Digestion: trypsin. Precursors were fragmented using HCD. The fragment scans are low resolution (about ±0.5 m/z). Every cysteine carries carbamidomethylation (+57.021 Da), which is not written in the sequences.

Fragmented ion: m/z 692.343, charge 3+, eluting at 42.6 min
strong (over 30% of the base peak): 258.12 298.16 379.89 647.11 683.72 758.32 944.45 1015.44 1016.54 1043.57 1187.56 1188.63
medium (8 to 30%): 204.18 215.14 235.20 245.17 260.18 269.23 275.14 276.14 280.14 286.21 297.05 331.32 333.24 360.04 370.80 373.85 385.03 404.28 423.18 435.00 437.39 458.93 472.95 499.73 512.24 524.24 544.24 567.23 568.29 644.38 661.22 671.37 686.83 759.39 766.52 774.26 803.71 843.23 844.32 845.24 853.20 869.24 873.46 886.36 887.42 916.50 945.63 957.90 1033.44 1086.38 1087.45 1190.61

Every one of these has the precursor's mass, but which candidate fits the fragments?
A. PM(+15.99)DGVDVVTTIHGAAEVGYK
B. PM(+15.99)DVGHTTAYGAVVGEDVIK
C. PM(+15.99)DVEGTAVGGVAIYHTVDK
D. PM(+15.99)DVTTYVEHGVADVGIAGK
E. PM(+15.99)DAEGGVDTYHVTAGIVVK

Candidate D. Matching the b and y ions to the spectrum gives 4 for A, 7 for B, 4 for C, 12 for D and 7 for E.

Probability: 99%
Peak labels: y2 204.18; b2 245.17; y3 275.14; b3 360.04; y12^3 385.03; b4 458.93; y11^2 512.24; y6 544.24; b6 661.22; y15^2 758.32; b14^2 766.52; y10 886.36; y10+i 887.42